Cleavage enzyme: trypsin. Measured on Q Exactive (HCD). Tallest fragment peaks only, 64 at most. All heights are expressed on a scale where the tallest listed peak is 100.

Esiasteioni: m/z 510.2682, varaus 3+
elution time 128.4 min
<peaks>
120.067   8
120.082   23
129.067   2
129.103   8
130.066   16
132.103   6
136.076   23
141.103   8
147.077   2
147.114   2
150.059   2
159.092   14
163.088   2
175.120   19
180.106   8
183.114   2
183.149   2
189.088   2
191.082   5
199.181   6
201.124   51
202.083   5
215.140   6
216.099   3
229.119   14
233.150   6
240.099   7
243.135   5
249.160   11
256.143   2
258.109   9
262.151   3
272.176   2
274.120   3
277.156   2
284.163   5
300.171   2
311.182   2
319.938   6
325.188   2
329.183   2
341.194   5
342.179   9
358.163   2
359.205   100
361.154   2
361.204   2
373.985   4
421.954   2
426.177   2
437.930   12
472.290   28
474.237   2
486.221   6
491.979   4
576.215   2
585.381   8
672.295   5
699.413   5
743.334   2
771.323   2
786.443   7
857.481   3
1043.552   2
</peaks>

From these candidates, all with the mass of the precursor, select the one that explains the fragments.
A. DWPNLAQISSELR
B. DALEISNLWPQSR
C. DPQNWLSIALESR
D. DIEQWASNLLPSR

Option D. Match counts for b and y ions: 1 for A, 2 for B, 2 for C and 15 for D.

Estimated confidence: secure, 99%
Fragment ions: y_1 = 175.12, y_2 = 262.15, y_3 = 359.21, y_3++ = 180.11, y_4 = 472.29, y_5 = 585.38, y_6 = 699.41, y_7 = 786.44, y_8 = 857.48, y_9 = 1043.55, b_2 = 229.12, b_3 = 358.16, b_4 = 486.22, b_5 = 672.30, b_6 = 743.33, y_3-H2O = 341.19, y_3-NH3 = 342.18, a_2 = 201.12, internal-SN = 202.08, internal-IE-CO = 215.14, internal-EQ-H2O = 240.10, internal-IE = 243.14, internal-EQ = 258.11, imm W = 159.09